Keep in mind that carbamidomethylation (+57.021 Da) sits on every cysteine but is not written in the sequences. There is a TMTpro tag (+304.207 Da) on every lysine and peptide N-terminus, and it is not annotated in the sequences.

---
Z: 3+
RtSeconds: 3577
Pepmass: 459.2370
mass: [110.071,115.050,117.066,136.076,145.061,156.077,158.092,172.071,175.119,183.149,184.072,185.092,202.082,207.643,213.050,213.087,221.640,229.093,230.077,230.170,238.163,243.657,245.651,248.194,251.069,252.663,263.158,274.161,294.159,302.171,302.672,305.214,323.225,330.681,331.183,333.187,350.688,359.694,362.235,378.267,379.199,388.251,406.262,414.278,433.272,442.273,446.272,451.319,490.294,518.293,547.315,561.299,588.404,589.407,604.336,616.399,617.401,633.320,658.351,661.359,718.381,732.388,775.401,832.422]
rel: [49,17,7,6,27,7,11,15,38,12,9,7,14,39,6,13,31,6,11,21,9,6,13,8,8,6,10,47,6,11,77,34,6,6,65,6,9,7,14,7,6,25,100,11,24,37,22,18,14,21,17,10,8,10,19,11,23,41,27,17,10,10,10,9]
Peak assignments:
imm H: 110.071
y1-NH3: 158.092
y1: 175.119
b1²⁺: 221.640
tag ion: 305.214
y3: 333.187
a1: 414.278
b1: 442.273
y4: 446.272
y5: 561.299
y6: 658.351
Peptide candidates:
* HM[+15.9949]EPDLSAR [99%]
Calculated monoisotopic mass: 1374.6886 Da
Precursor mass error: +0.4 ppm
Matched intensity: 23%
Backbone bonds with an ion: 6 of 8
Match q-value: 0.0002
Protein's organism: Homo sapiens

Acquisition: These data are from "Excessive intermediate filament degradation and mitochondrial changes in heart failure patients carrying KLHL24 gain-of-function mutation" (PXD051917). Organism(s): Homo sapiens. Digest: trypsin. MS2 spectra: HCD, acquired on Orbitrap Exploris 480.